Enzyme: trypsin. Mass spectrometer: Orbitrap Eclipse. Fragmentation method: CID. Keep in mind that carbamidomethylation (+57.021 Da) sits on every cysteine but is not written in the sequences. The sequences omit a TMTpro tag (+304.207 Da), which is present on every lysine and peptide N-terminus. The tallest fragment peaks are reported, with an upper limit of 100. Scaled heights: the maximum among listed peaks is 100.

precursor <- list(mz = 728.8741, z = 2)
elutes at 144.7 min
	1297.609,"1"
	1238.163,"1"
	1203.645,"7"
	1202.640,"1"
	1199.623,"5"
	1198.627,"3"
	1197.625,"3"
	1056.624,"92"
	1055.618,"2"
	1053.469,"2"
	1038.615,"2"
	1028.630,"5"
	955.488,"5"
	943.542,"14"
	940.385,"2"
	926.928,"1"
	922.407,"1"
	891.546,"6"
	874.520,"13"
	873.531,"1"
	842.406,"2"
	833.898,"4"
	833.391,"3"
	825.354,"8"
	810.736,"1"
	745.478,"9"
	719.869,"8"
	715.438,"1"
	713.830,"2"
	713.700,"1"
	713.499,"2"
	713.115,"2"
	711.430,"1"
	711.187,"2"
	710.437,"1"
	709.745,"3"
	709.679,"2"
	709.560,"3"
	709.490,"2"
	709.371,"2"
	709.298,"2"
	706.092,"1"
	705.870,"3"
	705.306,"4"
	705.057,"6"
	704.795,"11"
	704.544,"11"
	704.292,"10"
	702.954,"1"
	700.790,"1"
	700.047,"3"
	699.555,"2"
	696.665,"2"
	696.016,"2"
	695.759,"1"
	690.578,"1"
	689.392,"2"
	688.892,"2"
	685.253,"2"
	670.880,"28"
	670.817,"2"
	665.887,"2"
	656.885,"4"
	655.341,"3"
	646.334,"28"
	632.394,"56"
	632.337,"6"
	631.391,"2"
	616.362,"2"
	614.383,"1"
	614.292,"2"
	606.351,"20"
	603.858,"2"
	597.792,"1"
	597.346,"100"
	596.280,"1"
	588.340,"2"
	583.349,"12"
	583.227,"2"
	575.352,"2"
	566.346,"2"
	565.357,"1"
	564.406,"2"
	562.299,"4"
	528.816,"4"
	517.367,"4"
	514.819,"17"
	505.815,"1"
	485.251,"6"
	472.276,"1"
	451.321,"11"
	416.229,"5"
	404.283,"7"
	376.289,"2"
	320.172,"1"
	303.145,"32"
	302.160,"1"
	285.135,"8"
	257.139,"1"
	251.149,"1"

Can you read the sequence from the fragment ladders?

The uncharged mass of the precursor at m/z 728.8741 (2+) is 1455.734 Da.

Reading the y ions from the C-terminus, with water plus a proton (19.018) as the start:
y2 303.145: +284.127 = tentatively F + H, order unknown
y3 416.229: +113.084 = L/I
y4 583.227: +166.998 = S(+79.97)
y6 825.354: +242.127 = tentatively E + L/I, order unknown
y7 940.385: +115.031 = D
y8 1053.469: +113.084 = L/I
Step from the final y ion to the whole peptide (MH+): 403.27 = V with the terminal +304.21

b series, read from the N-terminus, beginning at a proton (1.007):
b1 404.283: +403.276 = V with the terminal +304.21
b2 517.367: +113.084 = L/I
b3 632.394: +115.027 = D
b4 745.478: +113.084 = L/I
b5 874.520: +129.042 = E

Sequence with mass gaps: VLDLES[Phospho]L{284.127}. L stands for leucine or isoleucine, which have the same mass.

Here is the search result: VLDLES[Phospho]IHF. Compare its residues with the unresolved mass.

The gap of 284.127 is HF, calculated 284.127.
Whole peptide: calculated 1455.734 Da, measured 1455.734.

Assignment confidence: very high
Peak assignments:
251.149 int. IH
285.135 y2-H2O
303.145 y2
376.289 a1
404.283 b1
416.229 y3
485.251 y4-H3PO4
517.367 b2
583.227 y4
597.346 b8-H3PO4²⁺
614.292 y5-H3PO4
614.383 b3-H2O
632.394 b3
646.334 b8²⁺
719.869 prec-H2O²⁺
745.478 b4
825.354 y6
842.406 y7-H3PO4
874.520 b5
940.385 y7
943.542 b6-H3PO4
955.488 y8-H3PO4
1053.469 y8
1056.624 b7-H3PO4